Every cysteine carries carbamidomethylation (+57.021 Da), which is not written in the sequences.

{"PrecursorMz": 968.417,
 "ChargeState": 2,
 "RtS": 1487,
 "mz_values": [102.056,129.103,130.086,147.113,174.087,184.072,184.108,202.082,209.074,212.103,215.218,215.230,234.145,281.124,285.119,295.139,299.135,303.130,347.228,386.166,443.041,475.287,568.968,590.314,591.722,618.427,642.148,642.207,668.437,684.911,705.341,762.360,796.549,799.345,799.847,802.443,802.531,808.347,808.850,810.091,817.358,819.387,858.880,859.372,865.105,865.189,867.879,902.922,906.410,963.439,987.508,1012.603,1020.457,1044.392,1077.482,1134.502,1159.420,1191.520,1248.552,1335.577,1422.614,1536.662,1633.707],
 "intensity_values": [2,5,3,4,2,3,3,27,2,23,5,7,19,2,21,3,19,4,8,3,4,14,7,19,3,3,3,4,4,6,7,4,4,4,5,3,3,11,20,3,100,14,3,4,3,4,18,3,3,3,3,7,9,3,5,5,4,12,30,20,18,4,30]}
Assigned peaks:
| m/z | ion |
|---|---|
| 129.10 | y1-H2O |
| 130.09 | y1-NH3 |
| 147.11 | y1 |
| 174.09 | a2 |
| 184.07 | b2-H2O |
| 184.11 | int(PN-CO) |
| 202.08 | b2 |
| 212.10 | int(PN) |
| 234.15 | y2 |
| 281.12 | int(PNS-H2O) |
| 285.12 | b3-H2O |
| 299.14 | int(PNS) |
| 303.13 | b3 |
| 347.23 | y3 |
| 386.17 | int(PNSS) |
| 475.29 | y4 |
| 590.31 | y5 |
| 705.34 | y6 |
| 762.36 | y7 |
| 808.35 | y19-H2O(2+) |
| 808.85 | y19-NH3(2+) |
| 817.36 | y19(2+) |
| 819.39 | y8 |
| 858.88 | y20-H2O(2+) |
| 859.37 | y20-NH3(2+) |
| 867.88 | y20(2+) |
| 906.41 | y9 |
| 963.44 | y10 |
| 1020.46 | y11 |
| 1077.48 | y12 |
| 1134.50 | y13 |
| 1191.52 | y14 |
| 1248.55 | y15 |
| 1335.58 | y16 |
| 1422.61 | y17 |
| 1536.66 | y18 |
| 1633.71 | y19 |
Top hit: NSTPNSSGGGGGGSGGN[+0.9840]DQLSK
Probability correct: 99%
Modified residues: deamidation on N17
Elemental formula: C73H118N26O36
Calculated mass: 1934.8202 Da
Bond coverage: 20 of 21
Neutral mass: 1934.819 Da
Residues the ladder does not order: N1-S2

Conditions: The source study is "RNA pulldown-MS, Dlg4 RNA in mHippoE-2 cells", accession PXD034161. The sample was sourced from Mus musculus. Peptides were generated by digestion with trypsin. Run on Q Exactive HF.